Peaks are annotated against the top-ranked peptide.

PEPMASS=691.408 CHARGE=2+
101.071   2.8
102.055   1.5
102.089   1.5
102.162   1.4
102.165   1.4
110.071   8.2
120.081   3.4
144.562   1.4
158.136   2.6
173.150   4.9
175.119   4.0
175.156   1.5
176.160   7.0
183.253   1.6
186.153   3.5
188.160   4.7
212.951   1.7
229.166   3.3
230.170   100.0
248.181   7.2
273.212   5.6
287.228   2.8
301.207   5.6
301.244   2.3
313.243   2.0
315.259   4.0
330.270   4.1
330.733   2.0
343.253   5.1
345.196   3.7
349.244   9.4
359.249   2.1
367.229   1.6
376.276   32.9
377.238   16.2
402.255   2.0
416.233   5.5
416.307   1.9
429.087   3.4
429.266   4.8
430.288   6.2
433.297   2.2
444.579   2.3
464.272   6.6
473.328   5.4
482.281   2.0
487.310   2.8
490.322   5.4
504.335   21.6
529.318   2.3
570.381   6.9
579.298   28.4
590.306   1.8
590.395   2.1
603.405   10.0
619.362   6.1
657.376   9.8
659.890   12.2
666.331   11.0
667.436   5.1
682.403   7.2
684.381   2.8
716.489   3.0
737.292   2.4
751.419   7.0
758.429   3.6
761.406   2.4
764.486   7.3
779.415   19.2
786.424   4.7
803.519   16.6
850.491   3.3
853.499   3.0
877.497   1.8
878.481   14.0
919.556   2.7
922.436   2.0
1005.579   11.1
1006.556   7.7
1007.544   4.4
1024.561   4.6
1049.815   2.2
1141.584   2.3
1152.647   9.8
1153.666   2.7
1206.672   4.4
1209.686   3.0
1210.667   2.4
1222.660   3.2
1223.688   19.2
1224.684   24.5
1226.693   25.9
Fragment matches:
376.276 → y1 +K[TMT6plex]
504.335 → y2 +Q
603.405 → y3 +V
716.489 → y4 +L
803.519 → y5 +S
1005.579 → y7 +SD
377.238 → b1 +[TMT6plex]-F
464.272 → b2 +S
579.298 → b3 +D
666.331 → b4 +S
779.415 → b5 +L
878.481 → b6 +V
359.249 → y1-NH3
487.310 → y2-NH3
761.406 → b5-H2O
349.244 → a1
751.419 → a5
850.491 → a6
682.403 → prec-H2O++
101.071 → Q immonium
120.081 → F immonium
230.170 → tag ion
Putative IDs:
1) [TMT6plex]-FSDSLVQK[TMT6plex] (confident)
Elemental formula: C57[13C]8H106N12[15N]2O18; Intensity explained: 50%; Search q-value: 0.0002; Organism: Rattus norvegicus; Residues the ladder does not order: none

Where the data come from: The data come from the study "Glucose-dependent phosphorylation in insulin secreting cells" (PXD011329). The sample material stems from Rattus norvegicus. The proteins underwent trypsin digestion. Instrument = LTQ Orbitrap Elite.